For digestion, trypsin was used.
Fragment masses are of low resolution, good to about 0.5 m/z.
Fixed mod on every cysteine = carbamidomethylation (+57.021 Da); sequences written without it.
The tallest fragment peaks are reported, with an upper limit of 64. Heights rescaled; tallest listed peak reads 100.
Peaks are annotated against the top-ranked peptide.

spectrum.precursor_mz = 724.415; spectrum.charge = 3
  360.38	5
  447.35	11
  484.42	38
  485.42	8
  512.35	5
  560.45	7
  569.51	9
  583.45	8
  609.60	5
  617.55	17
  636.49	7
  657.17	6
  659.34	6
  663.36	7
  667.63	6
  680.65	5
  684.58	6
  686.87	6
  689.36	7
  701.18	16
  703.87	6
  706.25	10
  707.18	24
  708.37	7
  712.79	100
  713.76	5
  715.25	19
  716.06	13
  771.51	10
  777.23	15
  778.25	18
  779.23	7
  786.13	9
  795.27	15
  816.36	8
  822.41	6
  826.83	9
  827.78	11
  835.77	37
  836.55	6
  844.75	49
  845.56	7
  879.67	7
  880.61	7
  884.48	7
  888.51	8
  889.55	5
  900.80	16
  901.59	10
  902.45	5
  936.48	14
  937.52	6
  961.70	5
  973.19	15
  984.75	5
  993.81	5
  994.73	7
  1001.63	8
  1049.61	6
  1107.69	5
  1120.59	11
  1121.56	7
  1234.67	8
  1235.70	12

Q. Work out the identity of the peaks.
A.
484.42 y4
583.45 y5
684.58 y6
771.51 y7
778.25 y14(2+)
827.78 y15(2+)
617.55 b5
701.18 b12(2+)
795.27 b14(2+)
844.75 b15(2+)
786.13 b14-18(2+)
835.77 b15-18(2+)
485.42 y4+i

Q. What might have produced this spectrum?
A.
- IAWFVNGIKLEESTVPIVR	99%

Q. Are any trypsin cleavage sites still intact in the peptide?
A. The count is 1, after K9.